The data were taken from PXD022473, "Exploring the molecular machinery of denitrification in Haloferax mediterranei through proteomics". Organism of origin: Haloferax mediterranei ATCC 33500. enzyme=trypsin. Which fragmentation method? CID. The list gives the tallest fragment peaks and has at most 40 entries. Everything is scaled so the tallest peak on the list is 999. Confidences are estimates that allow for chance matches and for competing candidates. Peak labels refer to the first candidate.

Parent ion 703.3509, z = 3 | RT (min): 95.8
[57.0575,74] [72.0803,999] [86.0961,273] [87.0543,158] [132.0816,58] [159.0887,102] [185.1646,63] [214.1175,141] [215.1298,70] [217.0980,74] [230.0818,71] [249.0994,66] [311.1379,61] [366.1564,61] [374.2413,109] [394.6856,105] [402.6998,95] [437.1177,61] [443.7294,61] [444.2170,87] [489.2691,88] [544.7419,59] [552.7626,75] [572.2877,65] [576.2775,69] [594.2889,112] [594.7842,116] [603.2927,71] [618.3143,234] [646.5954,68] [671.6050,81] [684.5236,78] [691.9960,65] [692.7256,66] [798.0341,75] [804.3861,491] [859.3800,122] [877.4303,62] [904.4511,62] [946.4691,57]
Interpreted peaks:
m/z 374.2413: y3
m/z 489.2691: y4
m/z 618.3143: y5
m/z 804.3861: y6
m/z 402.6998: y6^2+
m/z 214.1175: b2
m/z 576.2775: b5
m/z 311.1379: b3-NH3
m/z 859.3800: b8-H2O
m/z 72.0803: V immonium
m/z 86.0961: L/I immonium
m/z 87.0543: N immonium
m/z 159.0887: W immonium
Proposed peptides:
1. VNNTFDSVLNTVWEDNLK [90%]
Modifications: none
Share of listed intensity explained: 60%
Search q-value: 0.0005
Organism: Haloferax mediterranei
Precursor neutral mass: 2107.031 Da
Order taken from the database: V1-N2, N3-F5, D6-V12, N16-K18